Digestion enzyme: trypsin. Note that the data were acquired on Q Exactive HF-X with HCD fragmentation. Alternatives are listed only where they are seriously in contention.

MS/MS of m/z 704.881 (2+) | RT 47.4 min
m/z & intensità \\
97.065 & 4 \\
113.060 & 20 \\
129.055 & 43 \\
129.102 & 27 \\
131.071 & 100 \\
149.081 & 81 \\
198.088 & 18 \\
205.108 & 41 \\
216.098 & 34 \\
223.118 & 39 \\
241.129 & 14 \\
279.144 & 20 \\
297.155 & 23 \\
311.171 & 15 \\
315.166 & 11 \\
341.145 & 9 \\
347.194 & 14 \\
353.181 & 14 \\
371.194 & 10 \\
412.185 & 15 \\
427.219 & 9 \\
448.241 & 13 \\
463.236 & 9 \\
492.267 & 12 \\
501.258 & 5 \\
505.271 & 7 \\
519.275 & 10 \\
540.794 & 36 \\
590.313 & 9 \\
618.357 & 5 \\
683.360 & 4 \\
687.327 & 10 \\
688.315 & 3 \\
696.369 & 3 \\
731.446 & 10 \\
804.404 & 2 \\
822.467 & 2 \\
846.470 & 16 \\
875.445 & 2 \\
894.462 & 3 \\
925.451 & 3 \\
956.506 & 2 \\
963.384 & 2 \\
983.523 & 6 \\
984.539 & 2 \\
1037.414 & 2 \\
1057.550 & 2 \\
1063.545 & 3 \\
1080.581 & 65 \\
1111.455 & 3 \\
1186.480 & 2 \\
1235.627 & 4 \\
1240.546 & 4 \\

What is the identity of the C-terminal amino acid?
R, arginine.

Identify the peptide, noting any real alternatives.
NTIPHDLISAATR, probability 99%

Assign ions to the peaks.
m/z 505.271: y5
m/z 618.357: y6
m/z 731.446: y7
m/z 846.470: y8
m/z 983.523: y9
m/z 492.267: y9++
m/z 1080.581: y10
m/z 540.794: y10++
m/z 216.098: b2
m/z 1063.545: y10-NH3
m/z 198.088: b2-H2O
m/z 311.171: b3-H2O
m/z 696.369: precursor-NH3++

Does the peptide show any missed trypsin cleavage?
No site was missed.

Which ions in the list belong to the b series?
b2.

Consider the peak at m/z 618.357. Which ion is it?
m/z 618.357 is identified as y6, representing the last 6 residues (ISAATR), charge 1+.

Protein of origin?
Kelch domain-containing protein, putative (PF3D7_1468100, Q8IKF6), residues 742 to 754.